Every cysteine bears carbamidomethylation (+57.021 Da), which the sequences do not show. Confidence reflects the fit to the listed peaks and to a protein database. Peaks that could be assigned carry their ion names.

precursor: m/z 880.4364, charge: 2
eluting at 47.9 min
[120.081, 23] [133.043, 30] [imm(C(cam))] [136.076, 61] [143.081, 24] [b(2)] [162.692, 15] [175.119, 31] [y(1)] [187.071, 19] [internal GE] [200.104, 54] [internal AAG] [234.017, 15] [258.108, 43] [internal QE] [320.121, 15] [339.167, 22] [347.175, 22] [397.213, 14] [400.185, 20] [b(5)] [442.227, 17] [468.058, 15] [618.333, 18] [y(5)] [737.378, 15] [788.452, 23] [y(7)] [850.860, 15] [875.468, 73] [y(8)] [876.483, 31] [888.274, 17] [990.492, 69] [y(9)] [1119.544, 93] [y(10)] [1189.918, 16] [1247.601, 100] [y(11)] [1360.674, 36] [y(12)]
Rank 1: AAAGELQEDSGLCVLAR (99%)
Modified residues: only the fixed ones
Formula: C72H122N22O27S
Calculated mass: 1758.8570 Da
Precursor error: +0.7 ppm
Share of listed intensity explained: 67%
Cleavages seen: 9 of 16
Source protein: EF-hand domain-containing protein D2 (EFHD2, Q96C19)
Taxon: Homo sapiens
Measured neutral mass: 1758.858 Da
Residues the ladder does not order: A3-E5, G11-L12, C13-A16

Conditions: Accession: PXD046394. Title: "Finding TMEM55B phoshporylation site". Organism: Homo sapiens. Sample conditions: strain: U2OS; material: cells; genotype: TMEM55B wild type-GFP expression (adenovirus); treatment: sodium arsenite; dose: 300 µM; time: 2 h; extract: GFP pull-down, gel band, chymotrypsin digest. Acquired on Orbitrap Fusion Lumos with HCD.